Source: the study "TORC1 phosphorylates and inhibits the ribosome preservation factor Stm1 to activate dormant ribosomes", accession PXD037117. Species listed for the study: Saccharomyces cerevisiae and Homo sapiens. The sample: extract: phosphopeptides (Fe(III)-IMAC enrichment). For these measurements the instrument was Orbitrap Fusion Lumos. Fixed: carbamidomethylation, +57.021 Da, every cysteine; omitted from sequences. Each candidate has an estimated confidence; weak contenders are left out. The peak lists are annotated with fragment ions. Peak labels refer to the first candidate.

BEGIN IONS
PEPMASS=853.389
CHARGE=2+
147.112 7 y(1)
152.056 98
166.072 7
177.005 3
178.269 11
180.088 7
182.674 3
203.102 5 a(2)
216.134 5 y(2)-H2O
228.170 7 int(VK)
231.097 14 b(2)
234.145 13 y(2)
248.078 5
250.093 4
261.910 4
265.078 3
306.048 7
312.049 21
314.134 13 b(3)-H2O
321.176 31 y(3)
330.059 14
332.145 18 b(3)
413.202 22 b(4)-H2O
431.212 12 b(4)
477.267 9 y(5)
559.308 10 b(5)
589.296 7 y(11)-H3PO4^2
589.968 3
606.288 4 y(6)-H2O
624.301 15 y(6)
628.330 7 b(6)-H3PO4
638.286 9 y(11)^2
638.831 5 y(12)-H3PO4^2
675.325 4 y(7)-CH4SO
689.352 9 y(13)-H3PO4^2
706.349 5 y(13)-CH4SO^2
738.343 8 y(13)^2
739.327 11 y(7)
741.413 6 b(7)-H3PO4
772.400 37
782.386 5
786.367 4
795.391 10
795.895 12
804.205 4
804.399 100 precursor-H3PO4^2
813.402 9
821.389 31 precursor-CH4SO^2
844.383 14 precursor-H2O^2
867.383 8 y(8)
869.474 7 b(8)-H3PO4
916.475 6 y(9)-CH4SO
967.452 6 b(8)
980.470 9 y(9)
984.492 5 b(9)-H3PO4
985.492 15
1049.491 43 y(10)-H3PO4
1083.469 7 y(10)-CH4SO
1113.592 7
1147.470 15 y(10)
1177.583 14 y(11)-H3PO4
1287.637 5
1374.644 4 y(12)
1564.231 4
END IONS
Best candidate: TETVKS(ph)LQDM(ox)GVSSK - 99%
Modified residues: phosphorylation on S6 and oxidation on M10 | Elemental formula: C66H117N18O30PS | Calculated monoisotopic mass: 1704.7641 Da | Intensity explained: 63% | Cleavages seen: 12 of 14 | Residues whose order the peaks leave open: T1-E2, G11-V12